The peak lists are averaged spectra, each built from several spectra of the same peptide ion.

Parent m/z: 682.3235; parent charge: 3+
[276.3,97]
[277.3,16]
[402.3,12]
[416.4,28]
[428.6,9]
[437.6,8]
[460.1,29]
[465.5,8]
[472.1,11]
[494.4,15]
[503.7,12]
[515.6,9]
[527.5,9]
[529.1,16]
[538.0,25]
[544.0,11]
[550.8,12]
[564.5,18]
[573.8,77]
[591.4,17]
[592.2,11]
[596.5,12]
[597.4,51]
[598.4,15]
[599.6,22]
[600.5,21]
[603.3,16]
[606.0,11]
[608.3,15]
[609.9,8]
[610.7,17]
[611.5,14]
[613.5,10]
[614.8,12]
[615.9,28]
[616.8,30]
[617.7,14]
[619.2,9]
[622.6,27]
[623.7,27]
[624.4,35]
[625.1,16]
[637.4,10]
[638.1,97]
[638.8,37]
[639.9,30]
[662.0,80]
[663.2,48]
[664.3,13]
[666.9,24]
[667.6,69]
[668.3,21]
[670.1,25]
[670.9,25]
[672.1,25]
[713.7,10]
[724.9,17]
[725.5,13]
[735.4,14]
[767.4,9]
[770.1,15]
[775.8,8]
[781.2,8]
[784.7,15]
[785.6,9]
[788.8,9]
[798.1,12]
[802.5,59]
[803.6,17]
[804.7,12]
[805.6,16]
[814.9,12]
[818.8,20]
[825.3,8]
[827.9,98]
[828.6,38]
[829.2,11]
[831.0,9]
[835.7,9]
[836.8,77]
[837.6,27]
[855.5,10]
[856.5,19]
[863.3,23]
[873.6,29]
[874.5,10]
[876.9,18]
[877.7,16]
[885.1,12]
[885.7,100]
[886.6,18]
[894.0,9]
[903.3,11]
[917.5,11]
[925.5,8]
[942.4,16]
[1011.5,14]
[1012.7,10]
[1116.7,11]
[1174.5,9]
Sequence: [Dimethyl]-NANRIPHSSS[Phospho]APNLSDTR, probability 60%; [Dimethyl]-NANRIPHSS[Phospho]SAPNLSDTR, probability 30%; [Dimethyl]-NANRIPHS[Phospho]SSAPNLSDTR, probability 10%
Localization is not certain.
Ion assignments (top candidate):
- b16++, 885.7
- b15++, 827.9
- y2, 276.3
- b12-H2O++, 662.0
- b16-H3PO4++, 836.8
- y15+++ or b11-H3PO4++, 573.8
- y7, 802.5
- b5, 597.4
- b17+++, 624.4
- y8, 873.6
- b7++, 416.4
- b11++, 622.6
- b10-H3PO4++, 538.0
- b12++, 670.9
- y10++, 564.5
- y5, 591.4
- y7 M+1, 803.6
- y13++, 724.9
- b5 M+1, 598.4
- b14++, 784.7
- b9++, 503.7
- y8 M+1, 874.5
- y14++, 781.2

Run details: Organism(s): Arabidopsis thaliana. Method used for fragmentation: CID. Expect fragment mass errors of up to 0.5 m/z.